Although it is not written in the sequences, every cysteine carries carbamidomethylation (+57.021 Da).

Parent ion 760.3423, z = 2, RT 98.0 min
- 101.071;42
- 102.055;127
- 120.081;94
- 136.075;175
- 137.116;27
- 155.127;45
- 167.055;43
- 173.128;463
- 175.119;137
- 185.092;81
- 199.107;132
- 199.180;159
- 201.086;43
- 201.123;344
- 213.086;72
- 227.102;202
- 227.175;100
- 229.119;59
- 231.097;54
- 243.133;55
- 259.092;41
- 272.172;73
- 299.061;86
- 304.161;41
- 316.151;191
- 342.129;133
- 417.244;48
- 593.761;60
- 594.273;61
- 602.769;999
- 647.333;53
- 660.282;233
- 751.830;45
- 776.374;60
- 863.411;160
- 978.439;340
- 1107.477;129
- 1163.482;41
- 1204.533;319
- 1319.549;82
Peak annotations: 102.055 = imm E, 173.128 = a_2, 175.119 = y_1, 185.092 = int(DP-CO), 199.107 = int(PE-CO), 201.123 = b_2, 213.086 = int(DP), 227.102 = int(PE), 229.119 = int(LD), 231.097 = int(ET), 243.133 = int(EL), 304.161 = y_2, 316.151 = b_3, 342.129 = int(DPE), 417.244 = y_3, 593.761 = y_10-H2O(2+), 602.769 = y_10(2+), 647.333 = y_5, 660.282 = y_11(2+), 751.830 = precursor-NH3(2+), 776.374 = y_6, 863.411 = y_7, 978.439 = y_8, 1107.477 = y_9, 1204.533 = y_10, 1319.549 = y_11
Possible sequences:
#1 SLDPEN(+0.98)SETELER, probability 0.99
Theoretical neutral mass: 1518.6686 Da
Mass error: +1.0 ppm
Cleavages seen: 10 of 12
Organism: Homo sapiens
Measured neutral mass: 1518.670 Da

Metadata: The sample was sourced from Homo sapiens. The sample: material: prostate tissue (FFPE); method: Super-SILAC spike-in, Q Exactive; extract: whole cell protein extract, FASP, SAX fractionated. The peptides result from digestion with trypsin. Fragmentation was carried out by HCD.